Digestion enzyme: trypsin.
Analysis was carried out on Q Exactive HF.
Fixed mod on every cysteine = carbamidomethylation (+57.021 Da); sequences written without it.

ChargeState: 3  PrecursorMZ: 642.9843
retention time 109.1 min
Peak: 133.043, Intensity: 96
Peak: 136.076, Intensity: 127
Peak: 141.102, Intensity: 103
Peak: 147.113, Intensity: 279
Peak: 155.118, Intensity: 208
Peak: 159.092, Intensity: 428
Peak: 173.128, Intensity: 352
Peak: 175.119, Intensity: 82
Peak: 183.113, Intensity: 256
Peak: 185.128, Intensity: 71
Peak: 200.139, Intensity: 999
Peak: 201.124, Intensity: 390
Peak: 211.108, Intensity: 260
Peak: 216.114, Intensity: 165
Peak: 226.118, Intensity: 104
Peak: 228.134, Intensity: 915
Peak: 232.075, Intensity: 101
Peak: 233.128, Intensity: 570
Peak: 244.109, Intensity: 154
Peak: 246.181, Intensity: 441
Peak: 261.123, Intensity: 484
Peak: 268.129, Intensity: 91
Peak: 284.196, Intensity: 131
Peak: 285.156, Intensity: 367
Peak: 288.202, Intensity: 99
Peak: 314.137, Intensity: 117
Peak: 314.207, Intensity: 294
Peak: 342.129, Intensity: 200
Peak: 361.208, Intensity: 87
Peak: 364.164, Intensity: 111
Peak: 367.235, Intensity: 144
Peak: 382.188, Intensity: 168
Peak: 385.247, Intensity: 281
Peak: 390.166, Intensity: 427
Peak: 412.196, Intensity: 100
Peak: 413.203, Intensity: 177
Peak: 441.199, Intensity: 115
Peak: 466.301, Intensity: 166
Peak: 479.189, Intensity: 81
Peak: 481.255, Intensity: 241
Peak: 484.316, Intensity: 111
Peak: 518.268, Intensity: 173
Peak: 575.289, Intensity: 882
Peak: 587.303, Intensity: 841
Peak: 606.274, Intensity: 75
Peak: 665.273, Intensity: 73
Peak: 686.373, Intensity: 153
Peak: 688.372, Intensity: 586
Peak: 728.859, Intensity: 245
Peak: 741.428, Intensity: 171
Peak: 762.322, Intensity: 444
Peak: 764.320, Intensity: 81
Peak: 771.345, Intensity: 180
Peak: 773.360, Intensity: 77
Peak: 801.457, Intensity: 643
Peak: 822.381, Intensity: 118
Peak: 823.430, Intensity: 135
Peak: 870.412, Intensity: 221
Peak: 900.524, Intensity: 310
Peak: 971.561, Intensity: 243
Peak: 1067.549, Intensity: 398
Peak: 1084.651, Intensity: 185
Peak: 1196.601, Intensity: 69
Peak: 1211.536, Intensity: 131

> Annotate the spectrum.
imm(Y) (136.076); y1 (147.113); imm(W) (159.092); a2 (200.139); b2-NH3 (211.108); b2 (228.134); y2 (246.181); b3-NH3 (268.129); b3 (285.156); internal PED (342.129); y3 (361.208); internal PFH (382.188); internal PYE (390.166); internal VPED (441.199); internal PFHV (481.255); y5 (587.303); y6 (686.373); y12++ (728.859); internal PYEPFH (771.345); y7 (823.430); y9 (1067.549); y10 (1196.601)

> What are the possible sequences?
NLGWPYEPFHVPEDVK (confidence 99%)

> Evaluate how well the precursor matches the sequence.
Error -0.1 ppm vs. calculated m/z 642.9843.